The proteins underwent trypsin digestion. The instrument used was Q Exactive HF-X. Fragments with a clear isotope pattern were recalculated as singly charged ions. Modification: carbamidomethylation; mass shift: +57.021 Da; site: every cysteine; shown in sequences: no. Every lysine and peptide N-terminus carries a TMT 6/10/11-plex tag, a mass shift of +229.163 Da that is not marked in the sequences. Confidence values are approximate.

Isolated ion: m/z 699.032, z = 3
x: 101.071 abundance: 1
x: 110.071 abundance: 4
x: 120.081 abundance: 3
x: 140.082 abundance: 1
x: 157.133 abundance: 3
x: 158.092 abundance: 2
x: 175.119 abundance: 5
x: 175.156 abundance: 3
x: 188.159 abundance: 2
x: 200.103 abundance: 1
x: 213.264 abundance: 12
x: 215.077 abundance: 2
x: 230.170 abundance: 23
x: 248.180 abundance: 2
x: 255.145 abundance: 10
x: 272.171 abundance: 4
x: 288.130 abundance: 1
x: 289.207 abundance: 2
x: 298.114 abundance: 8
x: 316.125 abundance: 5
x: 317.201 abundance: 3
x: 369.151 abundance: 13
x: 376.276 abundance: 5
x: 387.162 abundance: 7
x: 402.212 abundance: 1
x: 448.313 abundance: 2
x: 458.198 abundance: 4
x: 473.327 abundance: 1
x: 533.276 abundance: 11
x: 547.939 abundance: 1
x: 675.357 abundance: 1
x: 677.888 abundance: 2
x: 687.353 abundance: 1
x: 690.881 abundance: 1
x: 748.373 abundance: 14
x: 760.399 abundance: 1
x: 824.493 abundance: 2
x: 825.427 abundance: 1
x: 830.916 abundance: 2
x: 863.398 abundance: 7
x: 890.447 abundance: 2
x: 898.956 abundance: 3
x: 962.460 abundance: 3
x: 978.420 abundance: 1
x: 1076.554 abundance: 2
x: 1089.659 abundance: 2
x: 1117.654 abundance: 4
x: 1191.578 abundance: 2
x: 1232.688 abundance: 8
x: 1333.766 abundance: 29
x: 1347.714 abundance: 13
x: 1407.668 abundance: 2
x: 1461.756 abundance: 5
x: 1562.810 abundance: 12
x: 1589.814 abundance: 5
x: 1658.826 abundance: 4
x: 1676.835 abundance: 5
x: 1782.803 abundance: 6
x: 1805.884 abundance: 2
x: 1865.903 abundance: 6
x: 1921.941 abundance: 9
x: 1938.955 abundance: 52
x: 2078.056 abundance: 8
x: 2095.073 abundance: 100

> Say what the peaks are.
- 101.071: immonium Q
- 120.081: immonium F
- 158.092: y1-NH3
- 175.119: y1
- 230.170: tag ion
- 255.145: y2-NH3
- 272.171: y2
- 289.207: a1
- 317.201: b1
- 402.212: y3-NH3
- 533.276: b3
- 748.373: y6
- 760.399: b5
- 830.916: y12-NH3++
- 863.398: y7
- 978.420: y8
- 1089.659: a6
- 1117.654: b6
- 1232.688: b7
- 1347.714: b8
- 1461.756: b9
- 1562.810: y11
- 1589.814: b10
- 1658.826: b11-H2O
- 1676.835: b11
- 2095.073: prec

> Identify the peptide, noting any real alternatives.
STDLNKDDNQSFPR
Confidence: 99%

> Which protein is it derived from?
Synaptotagmin-like protein 2 (SYTL2, Q9HCH5), residues 244 to 257.

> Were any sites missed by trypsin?
1 missed: after K6.